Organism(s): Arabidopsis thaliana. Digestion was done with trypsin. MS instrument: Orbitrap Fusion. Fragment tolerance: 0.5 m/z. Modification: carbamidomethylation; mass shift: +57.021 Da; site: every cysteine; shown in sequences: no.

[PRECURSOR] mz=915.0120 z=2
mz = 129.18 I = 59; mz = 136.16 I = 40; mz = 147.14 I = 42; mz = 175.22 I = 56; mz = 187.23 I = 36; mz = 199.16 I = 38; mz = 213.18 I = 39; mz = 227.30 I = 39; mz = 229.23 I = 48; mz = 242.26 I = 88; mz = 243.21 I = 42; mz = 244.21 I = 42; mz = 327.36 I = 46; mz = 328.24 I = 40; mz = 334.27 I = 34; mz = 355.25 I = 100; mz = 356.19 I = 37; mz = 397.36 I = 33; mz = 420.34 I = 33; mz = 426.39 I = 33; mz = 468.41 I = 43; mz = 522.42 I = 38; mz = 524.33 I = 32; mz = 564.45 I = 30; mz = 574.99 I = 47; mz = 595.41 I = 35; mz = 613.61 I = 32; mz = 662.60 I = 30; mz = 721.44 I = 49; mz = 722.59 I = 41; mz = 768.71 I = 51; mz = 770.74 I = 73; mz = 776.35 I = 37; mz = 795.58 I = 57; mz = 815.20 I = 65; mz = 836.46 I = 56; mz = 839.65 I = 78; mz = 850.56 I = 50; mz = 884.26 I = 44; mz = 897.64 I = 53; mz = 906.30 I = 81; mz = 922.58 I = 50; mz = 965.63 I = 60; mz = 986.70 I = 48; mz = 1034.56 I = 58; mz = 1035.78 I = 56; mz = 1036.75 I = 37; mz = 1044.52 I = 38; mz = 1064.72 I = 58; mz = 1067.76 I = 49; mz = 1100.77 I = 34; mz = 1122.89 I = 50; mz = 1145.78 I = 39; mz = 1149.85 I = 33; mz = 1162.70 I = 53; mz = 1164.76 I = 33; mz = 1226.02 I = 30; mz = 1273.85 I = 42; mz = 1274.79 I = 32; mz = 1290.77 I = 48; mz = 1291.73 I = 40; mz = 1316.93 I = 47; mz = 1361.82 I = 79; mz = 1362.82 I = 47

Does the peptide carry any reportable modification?
None.

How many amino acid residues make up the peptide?
Peptide length = 17 residues.

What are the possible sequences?
AAVLIAQQLAEAQFLDK
Confidence: 0.99
Other possibilities: -

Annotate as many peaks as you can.
y1-H2O	129.18
y1	147.14
b3	242.26
b4	355.25
b5	468.41
y4	522.42
y6	721.44
b8	795.58
y7	850.56
precursor-H2O++	906.30
y9	1034.56
y10	1162.70
y11	1290.77
y11 isotope	1291.73
y12	1361.82
y12 isotope	1362.82

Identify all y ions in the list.
y1, y4, y6, y7, y9, y10, y11 and y12.